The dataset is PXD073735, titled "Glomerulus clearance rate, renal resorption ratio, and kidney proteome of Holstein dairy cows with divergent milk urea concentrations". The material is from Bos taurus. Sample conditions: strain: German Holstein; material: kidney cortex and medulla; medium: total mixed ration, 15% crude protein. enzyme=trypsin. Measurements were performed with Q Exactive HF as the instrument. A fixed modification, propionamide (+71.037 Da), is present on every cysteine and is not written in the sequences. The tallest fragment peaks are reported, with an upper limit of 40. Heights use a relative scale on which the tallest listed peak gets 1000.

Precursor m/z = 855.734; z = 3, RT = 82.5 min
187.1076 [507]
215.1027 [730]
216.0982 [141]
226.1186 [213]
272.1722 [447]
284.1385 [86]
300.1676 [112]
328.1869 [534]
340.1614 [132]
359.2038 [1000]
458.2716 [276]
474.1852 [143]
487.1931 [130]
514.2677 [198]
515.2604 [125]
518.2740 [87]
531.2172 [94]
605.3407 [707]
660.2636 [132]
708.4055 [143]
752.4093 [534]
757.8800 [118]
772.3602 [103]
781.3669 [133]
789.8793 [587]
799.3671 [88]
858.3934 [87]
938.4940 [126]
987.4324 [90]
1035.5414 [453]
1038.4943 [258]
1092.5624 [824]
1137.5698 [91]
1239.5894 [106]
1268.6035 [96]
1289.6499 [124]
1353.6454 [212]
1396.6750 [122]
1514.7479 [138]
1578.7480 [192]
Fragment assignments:
  272.17 y2 +PR
  359.20 y3 +S
  458.27 y4 +V
  605.34 y5 +F
  752.41 y6 +F
  938.49 y7 +W
  1035.54 y8 +P
  518.27 y8 2+
  1092.56 y9 +G
  1239.59 y10 +M(+15.99)
  1353.65 y11 +N
  1578.75 y13 +PQ
  789.88 y13 2+
  215.10 b2 +DV
  328.19 b3 +I
  514.27 b4 +W
  858.39 b7 +SQE
  1289.65 y11-CH4SO
  1514.75 y13-CH4SO
  757.88 y13-CH4SO 2+
  781.37 y13-NH3 2+
  187.11 a2
  216.10 int(SQ)
  226.12 int(PQ)
  284.14 int(PW)
  340.16 int(PQN)
  474.19 int(SQEE)
  515.26 int(IWSQ)
  531.22 int(WSQE)
Candidate: DVIWSQEEPQNM(+15.99)GPWFFVSPR
Conf.: firm, 99%
Modifications: oxidation on M12
Chemical formula: C118H165N29O34S
Monoisotopic mass: 2564.1794 Da
Bonds covered: 15 of 20
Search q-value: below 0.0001
Protein: 2-oxoadipate dehydrogenase complex component E1 (DHTKD1, A0A3Q1M6S6)
Position in protein: 859-879
Neutral mass: 2564.180 Da
Order taken from the database: D1-V2, S5-E7, P9-Q10, P20-R21